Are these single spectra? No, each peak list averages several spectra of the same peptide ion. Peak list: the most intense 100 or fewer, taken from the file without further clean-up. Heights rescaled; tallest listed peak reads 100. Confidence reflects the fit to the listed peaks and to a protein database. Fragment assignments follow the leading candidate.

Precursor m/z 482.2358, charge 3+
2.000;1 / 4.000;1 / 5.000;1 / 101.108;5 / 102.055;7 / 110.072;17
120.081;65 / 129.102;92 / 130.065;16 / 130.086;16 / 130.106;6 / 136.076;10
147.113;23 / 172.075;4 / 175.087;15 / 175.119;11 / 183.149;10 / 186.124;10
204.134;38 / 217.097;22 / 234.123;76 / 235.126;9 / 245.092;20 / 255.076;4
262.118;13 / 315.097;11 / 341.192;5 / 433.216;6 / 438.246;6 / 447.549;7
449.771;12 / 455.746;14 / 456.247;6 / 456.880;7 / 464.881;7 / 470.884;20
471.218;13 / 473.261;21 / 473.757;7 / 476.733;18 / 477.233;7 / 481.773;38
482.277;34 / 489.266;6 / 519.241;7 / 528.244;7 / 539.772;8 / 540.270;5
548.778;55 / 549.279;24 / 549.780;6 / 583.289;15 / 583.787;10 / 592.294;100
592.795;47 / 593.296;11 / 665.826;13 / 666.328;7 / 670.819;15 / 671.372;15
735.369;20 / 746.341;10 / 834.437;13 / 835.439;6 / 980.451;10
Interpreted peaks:
mz,ion
147.113,y(1) +K
204.134,y(2) +G
341.192,y(3) +H
438.246,y(4) +P
455.746,y(8)++
548.778,y(10)++ +GE
592.294,y(11)++ +S
665.826,y(12)++ +F
262.118,b(2) +NF
129.102,y(1)-H2O
130.086,y(1)-NH3
186.124,y(2)-H2O
539.772,y(10)-H2O++
583.289,y(11)-H2O++
245.092,b(2)-NH3
234.123,a(2)
101.108,imm(K)
102.055,imm(E)
110.072,imm(H)
120.081,imm(F)
130.106,y(1)-H2O isotope
235.126,a(2) isotope
456.247,y(8)++ isotope
540.270,y(10)-H2O++ isotope
549.279,y(10)++ isotope
549.780,y(10)++ 2nd isotope
583.787,y(11)-H2O++ isotope
592.795,y(11)++ isotope
593.296,y(11)++ 2nd isotope
666.328,y(12)++ isotope
Leading candidate: NFSGETTRNPHGK, confident
Modified residues: none; Bond coverage: 8 of 12; Protein: tRNA hydroxylation protein P (trhP, P76403); Position in protein: 441-453; Organism: Escherichia coli; Order not shown by the fragments: G4-E5, T6-N9

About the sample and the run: Organism(s): Escherichia coli. Which fragmentation method? HCD.